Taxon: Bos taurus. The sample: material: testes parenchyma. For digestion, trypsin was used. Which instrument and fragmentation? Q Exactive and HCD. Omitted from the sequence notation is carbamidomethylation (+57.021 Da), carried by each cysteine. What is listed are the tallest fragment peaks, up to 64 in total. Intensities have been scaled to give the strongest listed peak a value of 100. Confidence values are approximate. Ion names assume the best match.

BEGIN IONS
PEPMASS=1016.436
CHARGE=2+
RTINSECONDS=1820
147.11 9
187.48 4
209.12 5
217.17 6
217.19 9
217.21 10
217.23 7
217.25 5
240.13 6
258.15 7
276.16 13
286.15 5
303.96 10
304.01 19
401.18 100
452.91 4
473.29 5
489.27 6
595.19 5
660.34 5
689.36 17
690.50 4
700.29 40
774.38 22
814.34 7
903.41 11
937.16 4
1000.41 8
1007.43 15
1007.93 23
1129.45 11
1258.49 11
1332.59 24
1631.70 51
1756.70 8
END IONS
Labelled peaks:
  147.11 y1
  276.16 y2
  489.27 y5
  660.34 y8
  774.38 y10
  903.41 y11
  1332.59 y14
  1631.70 y17
  286.15 b2
  401.18 b3
  700.29 b6
  814.34 b7
  1000.41 b8
  1129.45 b9
  1258.49 b10
  1756.70 b18
  258.15 y2-H2O
  1007.43 precursor-H2O²⁺
  1007.93 precursor-NH3²⁺
Proposed peptide: REDPSDNWEEGGGGGGGVEK
Reliability: confident
Modifications: none
Molecular formula: C82H122N26O35
Bonds covered: 11 of 19
Measured neutral mass: 2030.857 Da
Stretches of unproven order: R1-E2, P4-D6, G16-V18